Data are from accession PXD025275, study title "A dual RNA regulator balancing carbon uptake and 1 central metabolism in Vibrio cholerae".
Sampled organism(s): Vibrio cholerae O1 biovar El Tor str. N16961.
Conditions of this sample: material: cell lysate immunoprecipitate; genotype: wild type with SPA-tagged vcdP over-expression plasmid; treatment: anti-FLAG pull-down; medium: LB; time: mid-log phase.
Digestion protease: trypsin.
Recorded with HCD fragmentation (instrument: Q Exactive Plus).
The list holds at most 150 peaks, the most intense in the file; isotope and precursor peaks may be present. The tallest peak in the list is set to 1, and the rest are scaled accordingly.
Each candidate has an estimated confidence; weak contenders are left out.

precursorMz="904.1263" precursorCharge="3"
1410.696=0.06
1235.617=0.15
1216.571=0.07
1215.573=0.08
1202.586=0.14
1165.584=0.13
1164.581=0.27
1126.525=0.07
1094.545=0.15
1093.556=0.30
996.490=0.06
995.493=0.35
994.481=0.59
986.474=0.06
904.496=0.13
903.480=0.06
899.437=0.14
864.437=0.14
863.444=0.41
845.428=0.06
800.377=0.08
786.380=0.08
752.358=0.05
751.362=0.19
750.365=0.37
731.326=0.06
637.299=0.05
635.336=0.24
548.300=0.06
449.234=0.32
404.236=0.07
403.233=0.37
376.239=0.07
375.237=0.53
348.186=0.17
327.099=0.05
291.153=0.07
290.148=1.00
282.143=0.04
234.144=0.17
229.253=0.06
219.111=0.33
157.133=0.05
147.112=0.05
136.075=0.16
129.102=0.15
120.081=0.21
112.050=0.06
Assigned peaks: y1 147.112, y2 234.144, y3 348.186, y4 449.234, y5 548.300, y6 635.336, y7 750.365, y8 863.444, y9 994.481, y10 1093.556, y11 1164.581, y12 1235.617, b2 219.111, b3 290.148, b4 403.233, b13 1202.586, y1-H2O 129.102, y8-H2O 845.428, a4 375.237, immonium F 120.081, b3 isotope 291.153, a4 isotope 376.239, b4 isotope 404.236, y7 isotope 751.362, y9 isotope 995.493, y9 2nd isotope 996.490, y11 isotope 1165.584
Proposed peptides:
1. FAAIPTTVGAGSEVSSAAVMLDSVTNSK | 99%
Modifications: none
Formula: C116H192N30O42S
Monoisotopic mass: 2709.3531 Da
Precursor error: +1.5 ppm
Matched intensity: 80%
Cleavages seen: 16 of 27
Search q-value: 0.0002
Protein's organism: Vibrio cholerae
Order taken from the database: F1-A2, P5-E13, V14-S16